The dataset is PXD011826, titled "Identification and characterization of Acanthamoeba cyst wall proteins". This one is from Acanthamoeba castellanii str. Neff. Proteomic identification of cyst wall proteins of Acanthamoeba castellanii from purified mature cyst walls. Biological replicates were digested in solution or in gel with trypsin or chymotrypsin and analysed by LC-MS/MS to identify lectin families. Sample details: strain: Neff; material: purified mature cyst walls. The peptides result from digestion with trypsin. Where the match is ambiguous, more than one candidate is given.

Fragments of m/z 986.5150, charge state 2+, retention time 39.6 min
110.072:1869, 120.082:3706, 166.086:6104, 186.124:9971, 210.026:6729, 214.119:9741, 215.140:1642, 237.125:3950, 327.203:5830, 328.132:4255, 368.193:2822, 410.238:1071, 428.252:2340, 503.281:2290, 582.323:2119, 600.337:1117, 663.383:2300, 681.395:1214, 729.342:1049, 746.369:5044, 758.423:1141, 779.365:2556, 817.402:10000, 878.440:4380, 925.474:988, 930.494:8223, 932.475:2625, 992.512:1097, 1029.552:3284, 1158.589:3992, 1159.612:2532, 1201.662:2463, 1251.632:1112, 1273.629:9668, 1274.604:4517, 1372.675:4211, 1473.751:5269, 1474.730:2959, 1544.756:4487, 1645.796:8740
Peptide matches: {"NVLTATVDEVLANENELK": "high"}
Chemical formula: C84H142N22O32
Precursor error: -0.3 ppm
Intensity explained: 64%
Protein match: Proteasome (Prosome, macropain) 26S subunit, non ATPase, 32, putative (ACA1_369190, L8GZ19)
Residues: 65-82
Species: Acanthamoeba castellanii
Stretches of unproven order: N1-V2, N13-E14, N15-K18
Peak annotations:
110.072:1869 none, 120.082:3706 none, 166.086:6104 none, 186.124:9971 a2, 210.026:6729 none, 214.119:9741 b2, 215.140:1642 internal LT, 237.125:3950 none, 327.203:5830 b3, 328.132:4255 none, 368.193:2822 none, 410.238:1071 b4-H2O, 428.252:2340 b4, 503.281:2290 y4, 582.323:2119 b6-H2O, 600.337:1117 b6, 663.383:2300 none, 681.395:1214 b7-H2O, 729.342:1049 y6-NH3, 746.369:5044 y6, 758.423:1141 none, 779.365:2556 none, 817.402:10000 y7, 878.440:4380 none, 925.474:988 b9-H2O, 930.494:8223 y8, 932.475:2625 none, 992.512:1097 none, 1029.552:3284 y9, 1158.589:3992 y10, 1159.612:2532 none, 1201.662:2463 none, 1251.632:1112 none, 1273.629:9668 y11, 1274.604:4517 none, 1372.675:4211 y12, 1473.751:5269 y13, 1474.730:2959 none, 1544.756:4487 y14, 1645.796:8740 y15